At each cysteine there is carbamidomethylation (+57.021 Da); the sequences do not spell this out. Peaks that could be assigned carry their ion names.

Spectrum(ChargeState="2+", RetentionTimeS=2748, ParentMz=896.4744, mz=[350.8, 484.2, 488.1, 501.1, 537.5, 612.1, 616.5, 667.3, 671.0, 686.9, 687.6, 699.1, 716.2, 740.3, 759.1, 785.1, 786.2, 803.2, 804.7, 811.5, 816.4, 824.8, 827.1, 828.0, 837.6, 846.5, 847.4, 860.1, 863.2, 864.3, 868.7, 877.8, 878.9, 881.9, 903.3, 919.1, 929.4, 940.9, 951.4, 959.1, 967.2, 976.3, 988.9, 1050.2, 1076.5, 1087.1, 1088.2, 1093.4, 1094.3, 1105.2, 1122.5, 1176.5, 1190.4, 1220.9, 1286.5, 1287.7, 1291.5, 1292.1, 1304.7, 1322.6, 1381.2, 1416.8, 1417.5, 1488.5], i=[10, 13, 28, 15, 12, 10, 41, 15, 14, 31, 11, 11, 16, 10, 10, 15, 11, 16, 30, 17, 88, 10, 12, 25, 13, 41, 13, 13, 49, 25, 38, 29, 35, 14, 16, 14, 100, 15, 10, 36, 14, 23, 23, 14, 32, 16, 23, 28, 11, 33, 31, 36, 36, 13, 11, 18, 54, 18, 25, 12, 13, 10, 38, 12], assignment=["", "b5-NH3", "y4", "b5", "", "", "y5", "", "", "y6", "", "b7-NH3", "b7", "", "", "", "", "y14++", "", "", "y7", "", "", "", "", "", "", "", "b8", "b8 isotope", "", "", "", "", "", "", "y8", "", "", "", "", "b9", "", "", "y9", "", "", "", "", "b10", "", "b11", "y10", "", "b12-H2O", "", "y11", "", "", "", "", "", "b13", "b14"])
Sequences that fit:
  VSSNITNFLEAQLAER, 0.99
Modifications: none
Molecular formula: C77H126N22O27
Matched intensity: 48%
Cleavages seen: 11 of 15
Protein match: HPr kinase/phosphorylase (hprK, A0A2T5IMG9)
Measured neutral mass: 1790.934 Da
Order taken from the database: V1-S2, S3-I5, E15-R16

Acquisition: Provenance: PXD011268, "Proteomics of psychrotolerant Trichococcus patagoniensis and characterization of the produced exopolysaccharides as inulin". The sample was taken from Trichococcus patagoniensis. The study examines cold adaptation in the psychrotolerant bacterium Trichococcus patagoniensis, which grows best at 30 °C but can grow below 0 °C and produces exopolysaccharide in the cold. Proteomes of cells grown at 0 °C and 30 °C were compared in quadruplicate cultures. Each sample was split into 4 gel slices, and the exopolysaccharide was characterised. Recorded for this sample: strain: DSM 18806T; material: cells; treatment: growth at 0 °C; extract: French press lysate, in-gel tryptic digest; fraction: gel slice c. Digestion was done with trypsin. Run on LTQ Orbitrap, fragmented with CID. Low-resolution MS/MS; allow 0.5 m/z on fragment masses.